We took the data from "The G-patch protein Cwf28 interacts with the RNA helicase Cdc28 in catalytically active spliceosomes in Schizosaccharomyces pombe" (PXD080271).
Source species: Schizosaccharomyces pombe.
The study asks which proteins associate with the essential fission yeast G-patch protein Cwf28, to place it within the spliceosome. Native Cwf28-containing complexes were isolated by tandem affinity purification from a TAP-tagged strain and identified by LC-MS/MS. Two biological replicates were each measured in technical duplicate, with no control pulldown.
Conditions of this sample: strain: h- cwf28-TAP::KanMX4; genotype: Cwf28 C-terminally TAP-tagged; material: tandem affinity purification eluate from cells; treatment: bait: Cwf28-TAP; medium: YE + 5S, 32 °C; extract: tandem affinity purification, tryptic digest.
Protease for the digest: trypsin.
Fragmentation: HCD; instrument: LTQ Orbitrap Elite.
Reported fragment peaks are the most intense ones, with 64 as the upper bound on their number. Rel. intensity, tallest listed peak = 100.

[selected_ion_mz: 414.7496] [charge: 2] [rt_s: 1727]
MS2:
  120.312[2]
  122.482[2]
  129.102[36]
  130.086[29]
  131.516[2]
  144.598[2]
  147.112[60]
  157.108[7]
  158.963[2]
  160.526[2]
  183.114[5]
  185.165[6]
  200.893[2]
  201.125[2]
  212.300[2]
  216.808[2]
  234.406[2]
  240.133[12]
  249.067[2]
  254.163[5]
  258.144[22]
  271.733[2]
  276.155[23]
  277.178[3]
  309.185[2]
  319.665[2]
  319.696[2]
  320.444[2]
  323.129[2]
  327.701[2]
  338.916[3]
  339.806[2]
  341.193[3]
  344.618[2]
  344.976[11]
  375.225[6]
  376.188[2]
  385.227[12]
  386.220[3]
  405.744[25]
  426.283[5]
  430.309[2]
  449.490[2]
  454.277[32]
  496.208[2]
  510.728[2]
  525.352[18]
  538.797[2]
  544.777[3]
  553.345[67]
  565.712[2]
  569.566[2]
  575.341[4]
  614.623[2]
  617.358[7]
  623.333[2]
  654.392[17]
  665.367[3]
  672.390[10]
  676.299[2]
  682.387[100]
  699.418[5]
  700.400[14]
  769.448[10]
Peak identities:
y1-H2O	129.102
y1-NH3	130.086
y1	147.112
int. SI-H2O	183.114
int. SI	201.125
b2	254.163
y2-H2O	258.144
y2	276.155
b5++	277.178
b3	341.193
y3	375.225
precursor-H2O++	405.744
a4	426.283
b4	454.277
a5	525.352
b5	553.345
y5	575.341
a6	654.392
b6-NH3	665.367
y6	672.390
b6	682.387
Peptide matches:
  RPSIVEK: 99%
Modified residues: none
Chemical formula: C36H65N11O11
Error: -2.2 ppm
Intensity explained: 76%
Backbone bonds with an ion: 6 of 6
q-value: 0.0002
Organism: Schizosaccharomyces pombe